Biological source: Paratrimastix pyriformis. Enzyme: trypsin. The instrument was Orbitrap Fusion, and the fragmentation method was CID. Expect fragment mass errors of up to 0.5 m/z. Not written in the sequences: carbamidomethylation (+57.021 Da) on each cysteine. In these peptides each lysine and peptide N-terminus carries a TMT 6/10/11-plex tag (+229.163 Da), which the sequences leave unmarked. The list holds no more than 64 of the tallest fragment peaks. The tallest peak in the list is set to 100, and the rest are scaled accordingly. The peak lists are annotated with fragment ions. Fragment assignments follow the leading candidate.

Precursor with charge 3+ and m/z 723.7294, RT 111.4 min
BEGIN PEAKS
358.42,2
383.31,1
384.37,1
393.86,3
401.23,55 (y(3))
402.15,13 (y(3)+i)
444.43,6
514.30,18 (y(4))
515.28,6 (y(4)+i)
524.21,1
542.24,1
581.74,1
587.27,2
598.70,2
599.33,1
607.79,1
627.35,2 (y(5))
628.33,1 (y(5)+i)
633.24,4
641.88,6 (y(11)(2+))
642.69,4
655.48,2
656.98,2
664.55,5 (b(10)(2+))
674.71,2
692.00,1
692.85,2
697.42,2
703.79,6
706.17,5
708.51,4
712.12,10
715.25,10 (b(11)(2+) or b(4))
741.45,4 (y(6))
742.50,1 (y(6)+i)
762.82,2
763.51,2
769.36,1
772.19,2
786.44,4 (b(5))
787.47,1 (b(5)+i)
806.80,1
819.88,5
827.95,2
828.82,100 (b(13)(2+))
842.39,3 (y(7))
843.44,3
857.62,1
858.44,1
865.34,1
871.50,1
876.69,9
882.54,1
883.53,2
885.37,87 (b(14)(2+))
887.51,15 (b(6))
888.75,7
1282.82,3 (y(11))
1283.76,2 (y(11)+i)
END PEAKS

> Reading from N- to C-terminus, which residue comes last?
Arginine, symbol R.

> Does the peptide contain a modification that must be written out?
No reportable modification.

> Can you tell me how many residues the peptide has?
Number of residues: 17.

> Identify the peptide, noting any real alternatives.
TQQQATPTELTNLLPER
ID confidence: 0.99